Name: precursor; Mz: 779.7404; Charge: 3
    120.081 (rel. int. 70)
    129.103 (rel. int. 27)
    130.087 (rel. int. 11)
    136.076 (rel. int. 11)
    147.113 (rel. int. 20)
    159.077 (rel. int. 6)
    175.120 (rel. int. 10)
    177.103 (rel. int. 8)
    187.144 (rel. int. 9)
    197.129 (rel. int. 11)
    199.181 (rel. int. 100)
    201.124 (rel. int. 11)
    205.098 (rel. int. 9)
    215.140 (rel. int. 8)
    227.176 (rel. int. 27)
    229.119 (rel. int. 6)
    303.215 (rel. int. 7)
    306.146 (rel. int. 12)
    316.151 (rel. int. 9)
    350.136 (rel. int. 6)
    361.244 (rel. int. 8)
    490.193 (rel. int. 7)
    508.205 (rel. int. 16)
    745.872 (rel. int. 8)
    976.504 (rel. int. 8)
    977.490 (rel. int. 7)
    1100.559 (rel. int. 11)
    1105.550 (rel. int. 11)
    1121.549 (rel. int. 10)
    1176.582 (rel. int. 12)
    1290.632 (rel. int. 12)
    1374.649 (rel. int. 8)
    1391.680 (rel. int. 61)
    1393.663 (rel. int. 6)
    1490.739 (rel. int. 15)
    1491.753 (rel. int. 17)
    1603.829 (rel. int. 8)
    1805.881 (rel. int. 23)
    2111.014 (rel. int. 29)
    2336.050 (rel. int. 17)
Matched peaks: 147.113 (y1+ +K), 361.244 (y3+ +TI), 976.504 (y8+), 1105.550 (y9+ +E), 1176.582 (y10+ +A), 1290.632 (y11+ +N), 1391.680 (y12+ +T), 1490.739 (y13+ +V), 745.872 (y13++), 1603.829 (y14+ +I), 1805.881 (y16+ +SD), 2111.014 (y19+ +TGF), 227.176 (b2+ +II), 129.103 (y1-H2O+), 130.087 (y1-NH3+), 1374.649 (y12-NH3+), 199.181 (a2+), 159.077 (int TG), 177.103 (int GF-CO), 187.144 (int IT-CO), 197.129 (int IT-H2O), 201.124 (int VT), 205.098 (int GF), 215.140 (int IT), 229.119 (int DI), 306.146 (int TGF), 316.151 (int SDI), 350.136 (int FSD), 120.081 (F immonium), 1491.753 (y13+ iso1)
Interpretation: IITGFSDIVTNAESERQDTIK
Chance of being right: 0.99
Modified residues: none
Precursor mass error: +5.7 ppm
Observed mass: 2336.199 Da

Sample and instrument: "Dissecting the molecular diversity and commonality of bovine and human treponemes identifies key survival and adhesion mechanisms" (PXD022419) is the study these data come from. Recorded for this sample: material: cell pellet. Proteins were cut into peptides with trypsin. Instrument for these spectra: Q Exactive.